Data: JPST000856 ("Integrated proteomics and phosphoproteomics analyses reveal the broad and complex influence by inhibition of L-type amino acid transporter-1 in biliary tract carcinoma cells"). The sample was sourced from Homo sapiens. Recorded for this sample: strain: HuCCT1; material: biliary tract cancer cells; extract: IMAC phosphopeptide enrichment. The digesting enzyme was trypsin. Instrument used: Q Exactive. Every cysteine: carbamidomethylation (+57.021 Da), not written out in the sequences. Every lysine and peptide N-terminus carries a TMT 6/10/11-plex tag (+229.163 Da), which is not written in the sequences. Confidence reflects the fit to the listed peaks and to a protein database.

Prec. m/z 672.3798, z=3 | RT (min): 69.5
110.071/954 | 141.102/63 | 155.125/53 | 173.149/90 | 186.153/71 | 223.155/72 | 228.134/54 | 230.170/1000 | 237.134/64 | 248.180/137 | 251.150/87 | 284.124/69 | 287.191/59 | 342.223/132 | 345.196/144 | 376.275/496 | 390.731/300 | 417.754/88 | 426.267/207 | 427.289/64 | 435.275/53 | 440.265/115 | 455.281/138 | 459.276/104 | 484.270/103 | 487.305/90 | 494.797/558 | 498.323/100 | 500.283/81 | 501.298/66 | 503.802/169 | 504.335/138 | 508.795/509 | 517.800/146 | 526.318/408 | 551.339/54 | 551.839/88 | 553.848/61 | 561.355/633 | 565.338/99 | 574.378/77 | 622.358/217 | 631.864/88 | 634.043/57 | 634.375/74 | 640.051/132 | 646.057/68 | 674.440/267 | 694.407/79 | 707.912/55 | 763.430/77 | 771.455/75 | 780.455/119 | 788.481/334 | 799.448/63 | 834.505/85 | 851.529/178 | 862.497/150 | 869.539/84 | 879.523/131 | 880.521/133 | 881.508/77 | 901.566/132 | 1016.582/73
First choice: DRPLS[Phospho]VHLNLGQK (prob. 99%)
PTMs: phosphorylation on S5
Chemical formula: C80[13C]8H150N23[15N]2O26P
Calculated monoisotopic mass: 2014.1131 Da
Precursor error: +2.2 ppm
Explained intensity: 60%
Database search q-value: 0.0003
Order not fixed by the main ion series: P3-H7
Fragment ions:
cleaved tag: 230.170
imm H: 110.071
y_3+: 561.355
b_7-H3PO4++: 508.795
y_1+: 376.275
y_5+: 788.481
b_5-H3PO4++: 390.731
y_4+: 674.440
b_9-H3PO4++: 622.358
b_1+: 345.196
y_2+: 504.335
b_6-H3PO4+ isotope: 880.521
y_6+: 901.566
b_6-H3PO4+: 879.523
b_5-H3PO4+: 780.455
b_6-H3PO4++: 440.265
b_2-NH3+: 484.270
b_8-H3PO4++: 565.338
y_2-NH3+: 487.305
b_2++: 251.150
b_4-NH3+: 694.407
y_5-NH3+: 771.455
b_7-H3PO4+: 1016.582
b_2+: 501.298
internal VH: 237.134
internal LN: 228.134